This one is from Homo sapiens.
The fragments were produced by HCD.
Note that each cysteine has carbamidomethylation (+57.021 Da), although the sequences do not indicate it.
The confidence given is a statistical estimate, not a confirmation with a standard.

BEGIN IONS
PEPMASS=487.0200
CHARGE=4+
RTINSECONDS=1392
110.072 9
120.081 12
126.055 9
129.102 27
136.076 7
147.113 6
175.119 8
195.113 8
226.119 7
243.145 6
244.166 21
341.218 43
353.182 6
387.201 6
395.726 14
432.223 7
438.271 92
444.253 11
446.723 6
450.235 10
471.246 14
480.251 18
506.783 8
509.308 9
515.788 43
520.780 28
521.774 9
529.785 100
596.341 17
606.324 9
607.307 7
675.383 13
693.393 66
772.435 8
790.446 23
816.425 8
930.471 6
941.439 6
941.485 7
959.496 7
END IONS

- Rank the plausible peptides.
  {"KNKPGPYSSVPPPSAPPPK": "confident"}

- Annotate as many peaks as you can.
  129.102 (y1-H2O); 136.076 (Y immonium); 147.113 (y1); 195.113 (int. PP); 226.119 (b2-NH3); 243.145 (b2); 244.166 (y2); 341.218 (y3); 353.182 (int. PPSA); 395.726 (y8++); 438.271 (y4); 444.253 (y9++); 450.235 (int. PPPSA); 471.246 (b9-H2O++); 480.251 (b9++); 509.308 (y5); 520.780 (b10-H2O++); 529.785 (b10++); 596.341 (y6); 606.324 (y18+++); 675.383 (y7-H2O); 693.393 (y7); 772.435 (y8-H2O); 790.446 (y8); 941.485 (b9-H2O); 959.496 (b9)